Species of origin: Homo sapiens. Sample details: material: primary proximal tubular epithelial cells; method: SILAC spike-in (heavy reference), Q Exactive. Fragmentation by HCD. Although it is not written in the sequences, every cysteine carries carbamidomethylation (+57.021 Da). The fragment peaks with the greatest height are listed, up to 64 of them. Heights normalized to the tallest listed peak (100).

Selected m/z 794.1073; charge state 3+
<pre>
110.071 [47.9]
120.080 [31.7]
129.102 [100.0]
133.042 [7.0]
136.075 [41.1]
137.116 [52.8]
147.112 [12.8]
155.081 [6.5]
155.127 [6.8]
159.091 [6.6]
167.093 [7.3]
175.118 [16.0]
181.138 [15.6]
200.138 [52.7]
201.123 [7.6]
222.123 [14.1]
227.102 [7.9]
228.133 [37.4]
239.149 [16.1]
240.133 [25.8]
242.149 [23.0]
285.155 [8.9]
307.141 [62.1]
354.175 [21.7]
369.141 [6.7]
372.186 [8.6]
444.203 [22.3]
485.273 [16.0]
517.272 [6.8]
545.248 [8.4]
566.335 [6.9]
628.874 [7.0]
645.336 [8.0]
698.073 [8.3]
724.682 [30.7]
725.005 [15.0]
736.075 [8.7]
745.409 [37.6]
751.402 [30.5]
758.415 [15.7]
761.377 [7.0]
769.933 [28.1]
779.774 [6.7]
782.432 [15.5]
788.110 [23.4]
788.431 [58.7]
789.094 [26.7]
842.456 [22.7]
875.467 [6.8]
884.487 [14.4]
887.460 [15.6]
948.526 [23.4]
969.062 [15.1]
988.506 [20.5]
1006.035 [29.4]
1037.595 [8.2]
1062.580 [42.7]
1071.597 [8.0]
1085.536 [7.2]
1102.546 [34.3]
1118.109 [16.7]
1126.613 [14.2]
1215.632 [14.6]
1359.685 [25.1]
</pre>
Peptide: KQLDKEQVRKAVDALLTHCK (very strong, 99%)
Chemical formula: C102H178N32O31S
Mass error: -2.3 ppm
Share of listed intensity explained: 57%
Bond coverage: 10 of 19
From protein: Ribosomal L1 domain-containing protein 1 (RSL1D1, O76021)
Position in protein: 29-48
Observed mass: 2379.300 Da
Ions assigned:
<pre>
110.071 [47.9] <imm. H>
120.080 [31.7] <b2-H2O++>
129.102 [100.0] <y1-H2O+>
133.042 [7.0] <imm. C(cam)>
136.075 [41.1] <?>
137.116 [52.8] <?>
147.112 [12.8] <y1+>
155.081 [6.5] <?>
155.127 [6.8] <?>
159.091 [6.6] <?>
167.093 [7.3] <?>
175.118 [16.0] <?>
181.138 [15.6] <?>
200.138 [52.7] <int KA>
201.123 [7.6] <?>
222.123 [14.1] <?>
227.102 [7.9] <?>
228.133 [37.4] <int QV>
239.149 [16.1] <b2-H2O+>
240.133 [25.8] <b2-NH3+>
242.149 [23.0] <int QL>
285.155 [8.9] <?>
307.141 [62.1] <y2+>
354.175 [21.7] <?>
369.141 [6.7] <?>
372.186 [8.6] <?>
444.203 [22.3] <y3+>
485.273 [16.0] <b4+>
517.272 [6.8] <?>
545.248 [8.4] <y4+>
566.335 [6.9] <?>
628.874 [7.0] <?>
645.336 [8.0] <?>
698.073 [8.3] <?>
724.682 [30.7] <?>
725.005 [15.0] <?>
736.075 [8.7] <?>
745.409 [37.6] <?>
751.402 [30.5] <?>
758.415 [15.7] <?>
761.377 [7.0] <?>
769.933 [28.1] <b13++>
779.774 [6.7] <?>
782.432 [15.5] <?>
788.110 [23.4] <p-H2O+++>
788.431 [58.7] <p-NH3+++>
789.094 [26.7] <?>
842.456 [22.7] <y7+>
875.467 [6.8] <y15-H2O++>
884.487 [14.4] <y15++>
887.460 [15.6] <?>
948.526 [23.4] <y16++>
969.062 [15.1] <b17++>
988.506 [20.5] <?>
1006.035 [29.4] <y17++>
1037.595 [8.2] <b18++>
1062.580 [42.7] <y18++>
1071.597 [8.0] <?>
1085.536 [7.2] <?>
1102.546 [34.3] <?>
1118.109 [16.7] <y19-NH3++>
1126.613 [14.2] <y19++>
1215.632 [14.6] <?>
1359.685 [25.1] <?>
</pre>